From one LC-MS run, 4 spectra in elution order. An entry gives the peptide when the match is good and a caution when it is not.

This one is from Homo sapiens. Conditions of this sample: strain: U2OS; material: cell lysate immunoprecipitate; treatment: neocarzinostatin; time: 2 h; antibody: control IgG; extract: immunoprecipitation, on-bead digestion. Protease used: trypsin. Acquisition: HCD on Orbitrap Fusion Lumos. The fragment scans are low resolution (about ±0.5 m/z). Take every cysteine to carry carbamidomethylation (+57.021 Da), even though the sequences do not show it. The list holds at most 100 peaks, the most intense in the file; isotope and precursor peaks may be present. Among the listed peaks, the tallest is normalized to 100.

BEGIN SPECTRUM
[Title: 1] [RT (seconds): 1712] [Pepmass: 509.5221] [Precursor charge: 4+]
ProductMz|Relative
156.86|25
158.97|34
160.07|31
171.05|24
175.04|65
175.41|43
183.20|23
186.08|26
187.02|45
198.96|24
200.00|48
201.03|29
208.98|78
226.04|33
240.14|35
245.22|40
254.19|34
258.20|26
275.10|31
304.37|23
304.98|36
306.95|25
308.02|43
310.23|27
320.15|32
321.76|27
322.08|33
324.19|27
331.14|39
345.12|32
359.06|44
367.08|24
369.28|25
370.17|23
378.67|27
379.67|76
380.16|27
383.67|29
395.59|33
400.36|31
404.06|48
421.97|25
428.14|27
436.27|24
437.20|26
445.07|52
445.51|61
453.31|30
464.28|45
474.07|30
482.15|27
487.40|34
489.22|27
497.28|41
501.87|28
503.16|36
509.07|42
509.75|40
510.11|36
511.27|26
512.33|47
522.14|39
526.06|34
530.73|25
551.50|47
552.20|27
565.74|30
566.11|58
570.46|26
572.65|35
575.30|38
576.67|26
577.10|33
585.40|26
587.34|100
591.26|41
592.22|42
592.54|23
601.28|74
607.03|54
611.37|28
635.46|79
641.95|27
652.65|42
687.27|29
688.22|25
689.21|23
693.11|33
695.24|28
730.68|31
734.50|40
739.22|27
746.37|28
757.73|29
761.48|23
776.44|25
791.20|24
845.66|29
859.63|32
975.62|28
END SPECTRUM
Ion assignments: 275.10 y2 +KK, 522.14 y4 +CS, 635.46 y5 +L, 734.50 y6 +V, 208.98 b2 +AH, 308.02 b3 +V, 379.67 b7^2, 501.87 b9^2 +ML, 565.74 b10^2 +Q, 601.28 b11^2 +A
Suggested sequence: AHVSPHEMLQAVVLCSKK via the M+1 peak - firm
Elemental formula: C88H148N26O25S2; Theoretical neutral mass: 2033.0550 Da; Matched intensity: 15%; From protein: Ubiquitin carboxyl-terminal hydrolase 39 (USP39, Q53GS9); Protein positions: 292-309; Taxon: Homo sapiens

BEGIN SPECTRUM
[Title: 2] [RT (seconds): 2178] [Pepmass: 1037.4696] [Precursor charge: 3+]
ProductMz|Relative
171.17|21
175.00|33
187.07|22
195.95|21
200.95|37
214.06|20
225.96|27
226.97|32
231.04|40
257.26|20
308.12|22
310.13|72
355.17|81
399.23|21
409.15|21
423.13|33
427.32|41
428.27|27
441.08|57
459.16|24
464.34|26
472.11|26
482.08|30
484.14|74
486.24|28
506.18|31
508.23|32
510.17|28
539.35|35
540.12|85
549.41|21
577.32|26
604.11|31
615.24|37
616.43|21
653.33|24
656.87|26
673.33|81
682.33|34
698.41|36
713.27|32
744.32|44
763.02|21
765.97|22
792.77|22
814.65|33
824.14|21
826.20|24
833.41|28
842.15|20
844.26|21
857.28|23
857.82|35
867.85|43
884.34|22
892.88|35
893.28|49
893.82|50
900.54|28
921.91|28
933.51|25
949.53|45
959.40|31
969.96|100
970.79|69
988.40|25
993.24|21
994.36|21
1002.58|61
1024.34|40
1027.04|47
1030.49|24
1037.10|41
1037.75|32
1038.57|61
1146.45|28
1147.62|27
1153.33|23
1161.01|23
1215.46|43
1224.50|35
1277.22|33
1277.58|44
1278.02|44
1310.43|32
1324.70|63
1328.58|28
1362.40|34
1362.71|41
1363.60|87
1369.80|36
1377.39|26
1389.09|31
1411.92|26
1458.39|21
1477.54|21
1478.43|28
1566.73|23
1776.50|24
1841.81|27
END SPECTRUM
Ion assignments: 673.33 y6, 744.32 y7 +A, 1002.58 y9 +EE, 1146.45 y11 +SG, 1362.71 y13 +SE, 1477.54 y14 +N[Deamidated], 844.26 y16^2 +PL, 893.28 y17^2 +P, 1841.81 y18 +G, 921.91 y18^2, 969.96 y19^2 +P, 1277.22 y24^2, 1377.39 y26^2 +TV, 459.16 b4, 200.95 a2
Suggested sequence: MPETVPQEEMPGPPLN[Deamidated]SESGEEAPTGRDK - tentative

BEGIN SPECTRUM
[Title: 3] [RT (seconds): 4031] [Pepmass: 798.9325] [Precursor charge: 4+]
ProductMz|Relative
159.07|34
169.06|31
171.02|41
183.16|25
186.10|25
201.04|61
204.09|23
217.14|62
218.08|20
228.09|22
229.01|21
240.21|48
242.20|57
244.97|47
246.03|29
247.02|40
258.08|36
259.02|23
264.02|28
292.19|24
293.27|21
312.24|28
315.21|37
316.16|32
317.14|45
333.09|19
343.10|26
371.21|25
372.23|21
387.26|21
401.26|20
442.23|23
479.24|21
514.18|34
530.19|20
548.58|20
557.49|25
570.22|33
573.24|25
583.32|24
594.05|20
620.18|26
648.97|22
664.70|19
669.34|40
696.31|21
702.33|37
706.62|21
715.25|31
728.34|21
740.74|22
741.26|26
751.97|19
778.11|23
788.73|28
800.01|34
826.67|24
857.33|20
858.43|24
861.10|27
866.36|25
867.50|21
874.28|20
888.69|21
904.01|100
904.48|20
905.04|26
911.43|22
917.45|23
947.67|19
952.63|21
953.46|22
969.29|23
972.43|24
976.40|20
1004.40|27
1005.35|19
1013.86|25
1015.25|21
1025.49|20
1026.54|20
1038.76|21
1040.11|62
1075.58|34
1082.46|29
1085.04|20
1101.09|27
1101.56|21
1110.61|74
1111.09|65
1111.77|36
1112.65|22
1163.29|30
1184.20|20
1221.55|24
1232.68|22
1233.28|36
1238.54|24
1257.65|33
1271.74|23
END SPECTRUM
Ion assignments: 317.14 y3 +AVK, 159.07 y3^2, 1257.65 y12, 1075.58 y21^2, 1110.61 y22^2 +A, 1184.20 y23^2 +F, 1232.68 y24^2 +P, 171.02 b2 +VA, 258.08 b3 +S, 371.21 b4 +L, 728.34 b7 +EEV, 972.43 b9 +PF, 228.09 y2-18, 904.01 y17^2 or b18^2
Suggested sequence: VASLEEVPFAAASIGQVHQGLLRDGTEVAVK via the M+1 peak - good
Elemental formula: C141H231N39O45; Theoretical neutral mass: 3190.6986 Da; Matched intensity: 18%; From protein: Atypical kinase COQ8B, mitochondrial (COQ8B, Q96D53); Protein positions: 207-237; Taxon: Homo sapiens

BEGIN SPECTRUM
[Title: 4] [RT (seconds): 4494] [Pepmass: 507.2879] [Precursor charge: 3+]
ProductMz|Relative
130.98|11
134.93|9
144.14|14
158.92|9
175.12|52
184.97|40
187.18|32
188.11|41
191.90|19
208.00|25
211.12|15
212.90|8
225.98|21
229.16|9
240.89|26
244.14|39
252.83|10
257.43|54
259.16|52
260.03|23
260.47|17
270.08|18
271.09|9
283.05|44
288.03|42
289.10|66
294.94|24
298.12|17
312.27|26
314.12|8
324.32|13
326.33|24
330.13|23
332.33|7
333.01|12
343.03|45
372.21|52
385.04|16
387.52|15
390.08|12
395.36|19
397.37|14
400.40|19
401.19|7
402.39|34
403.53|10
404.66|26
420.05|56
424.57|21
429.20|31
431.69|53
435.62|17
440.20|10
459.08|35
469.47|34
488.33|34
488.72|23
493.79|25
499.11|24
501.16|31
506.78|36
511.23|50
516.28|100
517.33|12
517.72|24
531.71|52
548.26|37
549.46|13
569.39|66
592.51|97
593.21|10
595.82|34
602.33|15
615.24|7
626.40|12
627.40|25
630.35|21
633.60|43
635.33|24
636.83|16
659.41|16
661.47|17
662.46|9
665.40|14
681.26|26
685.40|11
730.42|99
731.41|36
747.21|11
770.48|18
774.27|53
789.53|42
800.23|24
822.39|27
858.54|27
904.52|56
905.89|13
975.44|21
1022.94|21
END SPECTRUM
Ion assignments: 175.12 y1 +R, 516.28 y4 +LDL, 615.24 y5 +V, 730.42 y6 +D, 858.54 y7 +Q, 469.47 y11^3, 548.26 b4, 661.47 b5 +L, 789.53 b6 +Q, 395.36 b6^2, 904.52 b7 +D, 501.16 p-18^3, 517.33 y4 M+1, 549.46 b4 M+1, 662.46 b5 M+1, 731.41 y6 M+1
Suggested sequence: IRFMLQDVLDLR via the M+1 peak - tentative / IRFMLQDVIDLR via the M+1 peak - tentative
These differ only by I and L, which have the same mass.